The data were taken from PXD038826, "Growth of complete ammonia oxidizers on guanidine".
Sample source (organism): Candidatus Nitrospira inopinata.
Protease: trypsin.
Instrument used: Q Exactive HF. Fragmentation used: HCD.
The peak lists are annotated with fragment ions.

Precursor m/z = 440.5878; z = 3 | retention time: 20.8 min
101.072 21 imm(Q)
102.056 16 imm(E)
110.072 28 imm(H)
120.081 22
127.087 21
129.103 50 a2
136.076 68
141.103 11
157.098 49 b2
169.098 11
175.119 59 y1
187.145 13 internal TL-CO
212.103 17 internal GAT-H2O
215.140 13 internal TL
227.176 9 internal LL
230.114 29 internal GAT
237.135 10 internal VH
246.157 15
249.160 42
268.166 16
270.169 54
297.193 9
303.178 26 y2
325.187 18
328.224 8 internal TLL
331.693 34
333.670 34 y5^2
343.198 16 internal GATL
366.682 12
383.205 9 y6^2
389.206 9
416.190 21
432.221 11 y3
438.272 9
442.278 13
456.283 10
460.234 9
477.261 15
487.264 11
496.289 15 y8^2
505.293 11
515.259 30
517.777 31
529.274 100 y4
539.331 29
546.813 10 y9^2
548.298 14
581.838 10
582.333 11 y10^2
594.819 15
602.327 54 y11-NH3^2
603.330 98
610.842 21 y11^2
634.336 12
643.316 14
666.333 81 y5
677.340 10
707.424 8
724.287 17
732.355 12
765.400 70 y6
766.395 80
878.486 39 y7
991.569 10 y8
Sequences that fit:
1. VGATLLVHPEQR: 99%
Chemical formula: C58H98N18O17
Monoisotopic mass: 1318.7357 Da
Source protein: YhdP central domain-containing protein (NITINOP_2161, A0A0S4KV02)
Position in protein: 178-189
Precursor neutral mass: 1318.742 Da
Order not fixed by the main ion series: none